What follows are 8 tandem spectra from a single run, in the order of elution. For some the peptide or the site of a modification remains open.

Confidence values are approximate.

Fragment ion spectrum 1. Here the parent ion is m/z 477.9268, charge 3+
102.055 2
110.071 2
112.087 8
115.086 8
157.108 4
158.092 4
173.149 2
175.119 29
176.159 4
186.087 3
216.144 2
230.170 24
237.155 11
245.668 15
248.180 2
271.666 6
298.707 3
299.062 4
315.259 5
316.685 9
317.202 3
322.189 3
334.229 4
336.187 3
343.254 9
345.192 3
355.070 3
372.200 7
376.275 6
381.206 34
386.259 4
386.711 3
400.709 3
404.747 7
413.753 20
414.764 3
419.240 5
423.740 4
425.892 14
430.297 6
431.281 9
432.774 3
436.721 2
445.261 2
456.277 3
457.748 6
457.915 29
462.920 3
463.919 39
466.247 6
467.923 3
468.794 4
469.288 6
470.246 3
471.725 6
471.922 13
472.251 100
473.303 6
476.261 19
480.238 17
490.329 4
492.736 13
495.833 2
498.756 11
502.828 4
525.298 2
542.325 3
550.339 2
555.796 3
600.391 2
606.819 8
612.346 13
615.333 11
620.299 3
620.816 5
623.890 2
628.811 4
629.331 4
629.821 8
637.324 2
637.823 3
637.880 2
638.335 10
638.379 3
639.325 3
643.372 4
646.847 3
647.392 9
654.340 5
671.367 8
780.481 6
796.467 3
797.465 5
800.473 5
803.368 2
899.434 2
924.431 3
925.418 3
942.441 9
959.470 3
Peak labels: {"y1 +R": 175.119, "y2 +F": 322.189, "y3 +P": 419.240, "y4 +G": 476.261, "y5++ +R": 316.685, "y6++ +E": 381.206, "y8 +S(-18.01)E": 959.470, "y8++": 480.238, "b1 +(+229.16)-S": 317.202, "b2 +R": 473.303, "b2++": 237.155, "b3 +S(-18.01)": 542.325, "b3++": 271.666, "b4 +E": 671.367, "b4++": 336.187, "b5++ +E": 400.709, "b8++ +RGP": 555.796, "b9++ +F": 629.331, "y1-H2O": 157.108, "y1-NH3": 158.092, "y5-NH3": 615.333, "y6-H2O++": 372.200, "y7-H2O++": 436.721, "y8-NH3": 942.441, "y8-NH3++": 471.725, "b2-NH3": 456.277, "b3-NH3": 525.298, "b4-NH3": 654.340, "b6-NH3++": 470.246, "b7-NH3++": 498.756, "b9-NH3++": 620.816, "a4": 643.372, "p-H2O+++": 471.922, "p-NH3+++": 472.251, "immonium E": 102.055, "immonium R-NH3": 112.087, "tag ion": 230.170}
Candidate peptides: {"(+229.16)-SRS(-18.01)EERGPFR": 0.90}
Modifications: a TMT 6/10/11-plex tag on the N-terminus and dehydration on S3
Calculated mass: 1430.7581 Da
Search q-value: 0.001
Measured neutral mass: 1430.759 Da

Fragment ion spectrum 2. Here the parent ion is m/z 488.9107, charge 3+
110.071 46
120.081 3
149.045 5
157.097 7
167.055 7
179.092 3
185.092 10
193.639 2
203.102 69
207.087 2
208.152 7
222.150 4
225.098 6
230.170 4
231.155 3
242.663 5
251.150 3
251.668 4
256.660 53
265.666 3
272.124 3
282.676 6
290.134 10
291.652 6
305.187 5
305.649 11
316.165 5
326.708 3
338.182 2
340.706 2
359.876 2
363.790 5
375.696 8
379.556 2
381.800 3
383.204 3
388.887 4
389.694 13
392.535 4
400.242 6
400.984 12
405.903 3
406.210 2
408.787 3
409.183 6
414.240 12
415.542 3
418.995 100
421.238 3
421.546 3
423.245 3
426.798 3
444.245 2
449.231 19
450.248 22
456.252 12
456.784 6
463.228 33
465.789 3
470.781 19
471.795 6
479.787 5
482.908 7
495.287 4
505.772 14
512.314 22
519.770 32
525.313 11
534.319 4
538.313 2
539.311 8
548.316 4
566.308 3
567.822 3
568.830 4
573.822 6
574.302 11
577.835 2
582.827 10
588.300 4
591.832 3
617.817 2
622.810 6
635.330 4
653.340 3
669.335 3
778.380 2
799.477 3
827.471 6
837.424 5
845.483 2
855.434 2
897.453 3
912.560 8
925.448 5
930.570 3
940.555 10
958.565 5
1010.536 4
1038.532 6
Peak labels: {"y2 +PS": 203.102, "y3 +S": 290.134, "y8": 855.434, "b1++ +(+229.16)-R": 193.639, "b2++ +G": 222.150, "b3++ +S(+79.97)": 305.649, "b5 +PA": 778.380, "b5++": 389.694, "b6 +F": 925.448, "b6++": 463.228, "b7 +L": 1038.532, "b7++": 519.770, "b8++ +H": 588.300, "y2-H2O": 185.092, "y3-H2O": 272.124, "y4-H2O": 409.183, "y6-H2O": 669.335, "y8-H2O": 837.424, "b3-H3PO4": 512.314, "b3-H3PO4++": 256.660, "b4-H3PO4++": 305.187, "b5-H3PO4++": 340.706, "b6-H3PO4": 827.471, "b6-H3PO4++": 414.240, "b7-H3PO4": 940.555, "b7-H3PO4++": 470.781, "b8-H3PO4++": 539.311, "b9-H3PO4++": 582.827, "b9-H2O++": 622.810, "a6": 897.453, "a7": 1010.536, "p-H3PO4+++": 456.252, "p-H2O+++": 482.908, "int HS-H2O": 207.087, "int HS": 225.098, "int LH": 251.150, "int PAF": 316.165, "int LHS": 338.182, "int PAFLH": 566.308, "int PAFLHS": 653.340, "immonium H": 110.071, "immonium F": 120.081, "tag ion": 230.170}
Candidate peptides: {"(+229.16)-RGS(+79.97)PAFLHSPS": 0.99}
Modifications: a TMT 6/10/11-plex tag on the N-terminus and phosphorylation on S3
Calculated mass: 1463.7125 Da
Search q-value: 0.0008
Measured neutral mass: 1463.710 Da

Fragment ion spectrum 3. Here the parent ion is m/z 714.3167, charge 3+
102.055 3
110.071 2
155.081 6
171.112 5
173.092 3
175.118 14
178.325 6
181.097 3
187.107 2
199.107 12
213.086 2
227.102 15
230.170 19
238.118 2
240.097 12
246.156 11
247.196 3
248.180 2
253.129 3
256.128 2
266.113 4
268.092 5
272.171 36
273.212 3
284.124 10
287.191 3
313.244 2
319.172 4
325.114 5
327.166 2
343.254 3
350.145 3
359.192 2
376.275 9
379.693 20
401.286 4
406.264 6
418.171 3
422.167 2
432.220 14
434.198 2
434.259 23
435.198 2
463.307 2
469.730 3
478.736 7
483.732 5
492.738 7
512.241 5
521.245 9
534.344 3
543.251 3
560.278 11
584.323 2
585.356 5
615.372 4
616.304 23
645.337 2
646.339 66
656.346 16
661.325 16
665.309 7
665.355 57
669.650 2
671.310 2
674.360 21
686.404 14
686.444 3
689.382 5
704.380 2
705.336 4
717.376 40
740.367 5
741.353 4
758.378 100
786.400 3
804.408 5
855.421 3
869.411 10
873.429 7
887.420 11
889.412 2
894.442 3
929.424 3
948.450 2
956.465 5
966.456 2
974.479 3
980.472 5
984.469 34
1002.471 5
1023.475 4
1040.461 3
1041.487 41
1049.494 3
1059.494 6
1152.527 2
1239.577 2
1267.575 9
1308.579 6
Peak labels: {"y1 +R": 175.118, "y2 +A": 246.156, "y4 +GE": 432.220, "y5 +Q": 560.278, "y6 +T": 661.325, "y7 +P": 758.378, "y7++": 379.693, "y8 +E": 887.420, "y9 +P": 984.469, "y9++": 492.738, "y10 +G": 1041.487, "y10++": 521.245, "b1 +(+229.16)-G": 287.191, "b2 +F": 434.259, "b4 +PD": 646.339, "b5 +A": 717.376, "b6 +S": 804.408, "y5-NH3": 543.251, "y7-H2O": 740.367, "y7-NH3": 741.353, "y8-H2O": 869.411, "y9-H2O": 966.456, "y9-H2O++": 483.732, "y10-H2O": 1023.475, "y10-H2O++": 512.241, "y11-H2O": 1152.527, "b6-H2O": 786.400, "b7-H3PO4": 873.429, "b8-H3PO4": 1002.471, "b9-H3PO4": 1059.494, "a2": 406.264, "a5": 689.382, "int GP": 155.081, "int PT-CO": 171.112, "int PT-H2O": 181.097, "int PT": 199.107, "int PD": 213.086, "int PE": 227.102, "int PDA": 284.124, "int PTQ": 327.166, "immonium E": 102.055, "tag ion": 230.170}
Candidate peptides: {"(+229.16)-GFPDASS(+79.97)EGPEPTQGEAR": 0.98}
Modifications: a TMT 6/10/11-plex tag on the N-terminus and phosphorylation on S7
Calculated mass: 2139.9313 Da
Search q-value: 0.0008
Measured neutral mass: 2139.928 Da

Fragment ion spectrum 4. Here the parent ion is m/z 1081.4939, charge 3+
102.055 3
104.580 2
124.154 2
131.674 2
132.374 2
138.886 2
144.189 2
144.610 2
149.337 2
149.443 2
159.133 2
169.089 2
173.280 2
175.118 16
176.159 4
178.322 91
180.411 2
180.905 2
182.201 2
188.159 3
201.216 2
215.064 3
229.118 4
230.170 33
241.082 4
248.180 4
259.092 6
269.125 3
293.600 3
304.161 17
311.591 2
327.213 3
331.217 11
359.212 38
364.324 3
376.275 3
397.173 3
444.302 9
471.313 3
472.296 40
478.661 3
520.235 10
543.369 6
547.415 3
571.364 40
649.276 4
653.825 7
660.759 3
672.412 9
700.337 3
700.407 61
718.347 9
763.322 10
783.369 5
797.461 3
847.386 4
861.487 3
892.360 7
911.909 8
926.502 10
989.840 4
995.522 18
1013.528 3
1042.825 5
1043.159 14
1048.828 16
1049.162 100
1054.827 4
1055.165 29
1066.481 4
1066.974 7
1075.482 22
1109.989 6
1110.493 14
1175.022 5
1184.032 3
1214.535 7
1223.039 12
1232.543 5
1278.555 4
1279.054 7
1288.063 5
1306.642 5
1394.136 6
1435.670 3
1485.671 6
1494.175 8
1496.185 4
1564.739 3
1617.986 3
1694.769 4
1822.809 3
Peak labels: {"y1 +R": 175.118, "y2 +E": 304.161, "y4 +SE": 520.235, "y5 +E": 649.276, "y6 +N": 763.322, "y7 +E": 892.360, "y9 +GK(+229.16)": 1306.642, "y9++": 653.825, "y10++ +Q(+0.98)": 718.347, "y11 +E": 1564.739, "b1 +(+229.16)-E": 359.212, "b2 +L": 472.296, "b3 +V": 571.364, "b4 +E": 700.407, "b5 +P": 797.461, "b6 +E": 926.502, "b7 +S": 1013.528, "b7-H2O": 995.522, "a1": 331.217, "a2": 444.302, "a3": 543.369, "a4": 672.412, "p-NH3+++": 1075.482, "immonium E": 102.055, "tag ion": 230.170}
Candidate peptides: {"(+229.16)-ELVEPESPT(+79.97)EEQEQ(+0.98)GK(+229.16)ENESEER at M+1": 0.85}
Modifications: a TMT 6/10/11-plex tag on the N-terminus, phosphorylation on T9, deamidation on Q14 and a TMT 6/10/11-plex tag on K16
Calculated mass: 3240.4601 Da
Measured neutral mass: 3241.460 Da (M+1 peak)

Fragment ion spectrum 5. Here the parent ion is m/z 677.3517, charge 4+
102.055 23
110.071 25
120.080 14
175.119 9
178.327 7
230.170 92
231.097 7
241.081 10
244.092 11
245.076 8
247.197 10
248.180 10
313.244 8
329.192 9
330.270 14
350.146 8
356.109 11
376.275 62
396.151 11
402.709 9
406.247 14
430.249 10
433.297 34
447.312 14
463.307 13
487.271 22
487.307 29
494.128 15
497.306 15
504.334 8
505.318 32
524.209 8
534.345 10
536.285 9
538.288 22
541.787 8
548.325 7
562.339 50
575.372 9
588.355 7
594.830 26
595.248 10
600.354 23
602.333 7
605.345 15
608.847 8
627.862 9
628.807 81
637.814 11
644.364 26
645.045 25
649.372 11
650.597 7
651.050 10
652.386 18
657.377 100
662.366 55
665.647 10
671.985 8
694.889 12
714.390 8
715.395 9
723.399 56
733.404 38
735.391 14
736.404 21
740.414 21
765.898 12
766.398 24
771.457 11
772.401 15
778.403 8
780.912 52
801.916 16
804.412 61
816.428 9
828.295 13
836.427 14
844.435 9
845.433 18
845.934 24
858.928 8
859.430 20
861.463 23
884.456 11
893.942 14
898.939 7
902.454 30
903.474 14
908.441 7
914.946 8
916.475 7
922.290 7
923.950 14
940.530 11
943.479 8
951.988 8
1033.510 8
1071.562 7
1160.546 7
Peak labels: {"y1 +K(+229.16)": 376.275, "y2 +E": 505.318, "y3 +G": 562.339, "y7++": 538.288, "y8++ +I": 594.830, "y9++ +V": 644.364, "y10++ +T": 694.889, "y11++ +G": 723.399, "y12++ +D": 780.912, "y13++ +E": 845.433, "y14++ +N": 902.454, "y15++ +V": 951.988, "b2 +(+229.16)-AE": 430.249, "b3 +G": 487.271, "b4 +L": 600.354, "b5 +G": 657.377, "b6 +M(+15.99)": 804.412, "b7 +V": 903.474, "y2-H2O": 487.307, "y11-H2O++": 714.390, "y12-NH3++": 772.401, "y13-H2O++": 836.427, "y14-NH3++": 893.942, "y15-NH3++": 943.479, "b6-CH4SO": 740.414, "immonium E": 102.055, "tag ion": 230.170, "y13++ isotope": 845.934}
Candidate peptides: {"(+229.16)-AEGLGM(+15.99)VNEDGTVINRQN(+0.98)GEK(+229.16)": 0.85, "(+229.16)-AEGLGM(+15.99)VNEDGTVINRQ(+0.98)NGEK(+229.16)": 0.10, "(+229.16)-AEGLGM(+15.99)VNEDGTVIN(+0.98)RQNGEK(+229.16)": 0.05}
Too few site-determining ions to place the modification firmly.
Modifications: a TMT 6/10/11-plex tag on the N-terminus, oxidation on M6, deamidation on N18 and a TMT 6/10/11-plex tag on K21
Calculated mass: 2705.3696 Da
Measured neutral mass: 2705.378 Da

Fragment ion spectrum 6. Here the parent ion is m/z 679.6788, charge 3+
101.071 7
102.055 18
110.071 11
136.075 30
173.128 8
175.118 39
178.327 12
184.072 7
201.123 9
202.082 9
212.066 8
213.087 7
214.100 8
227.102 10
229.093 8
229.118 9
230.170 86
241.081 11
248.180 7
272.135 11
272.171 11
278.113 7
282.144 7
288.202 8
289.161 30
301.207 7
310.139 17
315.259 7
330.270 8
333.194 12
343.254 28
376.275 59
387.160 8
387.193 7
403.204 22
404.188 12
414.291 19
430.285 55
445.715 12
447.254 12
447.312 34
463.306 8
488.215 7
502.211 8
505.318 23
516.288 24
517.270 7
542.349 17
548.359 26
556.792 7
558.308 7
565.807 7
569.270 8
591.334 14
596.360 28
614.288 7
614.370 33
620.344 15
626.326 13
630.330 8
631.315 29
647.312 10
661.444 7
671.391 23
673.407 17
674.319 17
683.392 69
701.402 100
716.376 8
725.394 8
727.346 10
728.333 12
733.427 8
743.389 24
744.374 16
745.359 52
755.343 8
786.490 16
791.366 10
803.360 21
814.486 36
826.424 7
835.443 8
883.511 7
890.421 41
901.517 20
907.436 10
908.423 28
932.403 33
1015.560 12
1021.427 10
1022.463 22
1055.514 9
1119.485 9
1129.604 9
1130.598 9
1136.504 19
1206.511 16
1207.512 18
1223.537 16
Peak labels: {"y1 +R": 175.118, "y2 +N": 289.161, "y3 +N(+0.98)": 404.188, "y4 +I": 517.270, "y5 +N": 631.315, "y6 +N": 745.359, "y7 +Y": 908.423, "y8 +N": 1022.463, "y9 +N": 1136.504, "y10 +S": 1223.537, "b1 +(+229.16)-I": 343.254, "b2 +S": 430.285, "b4 +PS": 614.370, "b5 +S": 701.402, "b6 +L": 814.486, "b7 +S": 901.517, "b8 +N": 1015.560, "b9 +N": 1129.604, "y2-NH3": 272.135, "y3-NH3": 387.160, "y5-NH3": 614.288, "y6-NH3": 728.333, "y9-NH3": 1119.485, "y10-NH3": 1206.511, "b4-H2O": 596.360, "b5-H2O": 683.392, "b7-H2O": 883.511, "a1": 315.259, "a5": 673.407, "a6": 786.490, "int SL-CO": 173.128, "int SN-H2O": 184.072, "int SL": 201.123, "int SN": 202.082, "int NN": 229.093, "int IN(+0.98)": 229.118, "int NY": 278.113, "immonium Y": 136.075, "tag ion": 230.170, "b9 isotope": 1130.598, "y10-NH3 isotope": 1207.512}
Candidate peptides: {"(+229.16)-ISPSSLSNNYNNIN(+0.98)NR": 0.65, "(+229.16)-ISPSSLSNNYNN(+0.98)INNR": 0.25, "(+229.16)-ISPSSLSNNYNNINN(+0.98)R": 0.05}
Too few site-determining ions to place the modification firmly.
Measured neutral mass: 2036.015 Da

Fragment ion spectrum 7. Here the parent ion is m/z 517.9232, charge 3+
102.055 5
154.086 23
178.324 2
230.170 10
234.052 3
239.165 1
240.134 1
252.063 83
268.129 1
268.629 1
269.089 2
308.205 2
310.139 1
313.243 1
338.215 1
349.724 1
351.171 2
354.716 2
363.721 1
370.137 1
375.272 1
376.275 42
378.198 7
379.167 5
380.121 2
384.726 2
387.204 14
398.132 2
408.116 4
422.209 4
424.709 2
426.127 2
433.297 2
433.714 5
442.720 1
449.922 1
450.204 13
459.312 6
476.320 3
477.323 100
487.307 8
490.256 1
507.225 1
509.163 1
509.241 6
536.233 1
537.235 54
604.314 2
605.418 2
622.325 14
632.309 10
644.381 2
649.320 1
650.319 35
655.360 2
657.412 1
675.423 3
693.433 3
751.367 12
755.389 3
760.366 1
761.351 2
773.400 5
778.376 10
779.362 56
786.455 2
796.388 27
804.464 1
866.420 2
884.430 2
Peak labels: -
Candidate peptides: no peptide assigned
Measured neutral mass: 1550.748 Da

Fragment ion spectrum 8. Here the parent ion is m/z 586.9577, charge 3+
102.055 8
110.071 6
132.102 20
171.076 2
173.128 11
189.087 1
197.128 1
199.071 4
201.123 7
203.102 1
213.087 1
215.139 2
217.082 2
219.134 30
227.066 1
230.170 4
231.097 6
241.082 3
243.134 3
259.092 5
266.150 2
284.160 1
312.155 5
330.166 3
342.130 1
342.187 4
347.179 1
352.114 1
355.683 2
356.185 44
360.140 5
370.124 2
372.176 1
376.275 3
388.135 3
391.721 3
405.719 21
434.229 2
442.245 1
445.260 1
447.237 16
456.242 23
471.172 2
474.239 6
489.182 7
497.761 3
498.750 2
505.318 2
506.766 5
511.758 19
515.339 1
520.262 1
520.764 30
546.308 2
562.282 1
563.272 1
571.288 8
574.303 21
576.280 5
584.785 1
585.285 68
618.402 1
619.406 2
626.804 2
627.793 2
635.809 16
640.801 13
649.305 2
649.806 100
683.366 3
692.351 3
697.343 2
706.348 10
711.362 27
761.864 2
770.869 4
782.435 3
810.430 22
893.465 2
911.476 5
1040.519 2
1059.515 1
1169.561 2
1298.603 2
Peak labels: {"y1 +L": 132.102, "y2 +S": 219.134, "b3 +(+229.16)-ASG": 445.260, "b4 +E": 574.303, "b5 +H": 711.362, "b5++": 356.185, "b6 +V": 810.430, "b6++": 405.719, "b7 +T": 911.476, "b7++": 456.242, "b8 +E": 1040.519, "b8++": 520.764, "b9 +E": 1169.561, "b9++": 585.285, "b10 +E": 1298.603, "b10++": 649.806, "b11++ +I": 706.348, "b12++ +E": 770.869, "y2-H2O": 201.123, "y3-H2O": 330.166, "b5-H2O++": 347.179, "b7-H2O": 893.465, "b7-H2O++": 447.237, "b8-H2O++": 511.758, "b9-H2O++": 576.280, "b10-H2O++": 640.801, "b11-H2O++": 697.343, "b12-H2O++": 761.864, "a4": 546.308, "a5": 683.366, "a6": 782.435, "int ES-CO": 189.087, "int ES-H2O": 199.071, "int TE-CO": 203.102, "int TE-H2O": 213.087, "int EI-CO": 215.139, "int ES": 217.082, "int TE": 231.097, "int EE-H2O": 241.082, "int EI": 243.134, "int EE": 259.092, "int TEE-H2O": 342.130, "int TEE": 360.140, "int EEE-H2O": 370.124, "int EEI": 372.176, "int EEE": 388.135, "int TEEE": 489.182, "immonium E": 102.055, "immonium H": 110.071, "tag ion": 230.170}
Candidate peptides: {"(+229.16)-ASGEHVTEEEIESL": 0.99}
Modifications: a TMT 6/10/11-plex tag on the N-terminus
Calculated mass: 1757.8522 Da
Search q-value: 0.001
Measured neutral mass: 1757.851 Da

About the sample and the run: Organism of origin: Mus musculus. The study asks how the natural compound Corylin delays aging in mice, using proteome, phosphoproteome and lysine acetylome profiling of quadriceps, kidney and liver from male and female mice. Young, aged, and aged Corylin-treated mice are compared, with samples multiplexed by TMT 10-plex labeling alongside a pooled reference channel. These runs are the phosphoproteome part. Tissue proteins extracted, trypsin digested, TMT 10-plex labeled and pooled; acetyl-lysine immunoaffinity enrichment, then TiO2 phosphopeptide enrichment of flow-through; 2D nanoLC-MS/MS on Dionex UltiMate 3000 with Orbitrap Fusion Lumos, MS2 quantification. Sample details: strain: C57BL/6J; material: quadriceps muscle; extract: TiO2 phosphopeptide enrichment (acetyl-lysine flow-through); sex: female; mixed groups: young, aged, aged + Corylin, pooled reference. The digest was prepared with trypsin. Acquisition was done on Orbitrap Fusion Lumos.